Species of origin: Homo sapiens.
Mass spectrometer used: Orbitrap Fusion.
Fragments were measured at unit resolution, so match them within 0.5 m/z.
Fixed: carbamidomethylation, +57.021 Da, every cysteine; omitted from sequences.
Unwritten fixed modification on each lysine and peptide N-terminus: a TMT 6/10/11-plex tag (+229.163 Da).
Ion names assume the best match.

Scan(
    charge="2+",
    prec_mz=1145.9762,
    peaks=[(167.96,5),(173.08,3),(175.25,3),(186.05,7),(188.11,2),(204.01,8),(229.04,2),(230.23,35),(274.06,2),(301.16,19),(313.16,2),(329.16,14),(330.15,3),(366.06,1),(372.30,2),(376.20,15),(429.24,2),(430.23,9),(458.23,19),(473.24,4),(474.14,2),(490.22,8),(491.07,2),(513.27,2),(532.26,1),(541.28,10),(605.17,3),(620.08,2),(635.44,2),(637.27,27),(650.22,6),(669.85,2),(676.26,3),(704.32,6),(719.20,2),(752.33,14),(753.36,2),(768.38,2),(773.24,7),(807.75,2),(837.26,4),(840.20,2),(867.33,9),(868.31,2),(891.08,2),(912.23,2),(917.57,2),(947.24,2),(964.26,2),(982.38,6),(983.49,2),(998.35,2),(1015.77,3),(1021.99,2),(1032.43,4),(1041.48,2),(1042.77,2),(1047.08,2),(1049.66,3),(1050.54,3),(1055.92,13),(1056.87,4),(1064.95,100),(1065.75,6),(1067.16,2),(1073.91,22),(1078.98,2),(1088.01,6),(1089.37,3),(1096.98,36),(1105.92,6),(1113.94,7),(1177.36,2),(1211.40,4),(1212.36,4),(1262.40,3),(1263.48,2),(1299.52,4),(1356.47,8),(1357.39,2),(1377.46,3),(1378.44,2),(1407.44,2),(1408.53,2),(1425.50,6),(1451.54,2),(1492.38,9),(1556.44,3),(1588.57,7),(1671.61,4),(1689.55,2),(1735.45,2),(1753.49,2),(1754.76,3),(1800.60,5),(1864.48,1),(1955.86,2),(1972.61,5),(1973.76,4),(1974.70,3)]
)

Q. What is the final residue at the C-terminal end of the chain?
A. Lysine (K).

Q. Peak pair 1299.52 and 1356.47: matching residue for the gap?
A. Here the gap is 56.95, a match for glycine (G) with its residue mass of 57.02.

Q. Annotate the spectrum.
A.
376.20  y1
490.22  y2
637.27  y3
752.33  y4
867.33  y5
982.38  y6
1212.36  y8
1299.52  y9
650.22  y9++
1356.47  y10
329.16  b1
458.23  b2
605.17  b3
768.38  b4
473.24  y2-NH3
1425.50  y11-H3PO4
1588.57  y12-H3PO4
837.26  b5-H3PO4
1211.40  b9-H3PO4
1556.44  b12-H3PO4
301.16  a1
430.23  a2
1096.98  parent-H3PO4++
491.07  y2 13C
753.36  y4 13C
983.49  y6 13C
1357.39  y10 13C

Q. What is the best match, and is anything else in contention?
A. VEM[+15.9949]YS[+79.9663]GSDDDDDFNK
P(correct): 90%
Other candidates: VEM[+15.9949]YSGS[+79.9663]DDDDDFNK (prob. 10%)

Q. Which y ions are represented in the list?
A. y1, y2, y3, y4, y5, y6, y8, y9 and y10.

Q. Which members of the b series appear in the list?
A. b1, b2, b3 and b4.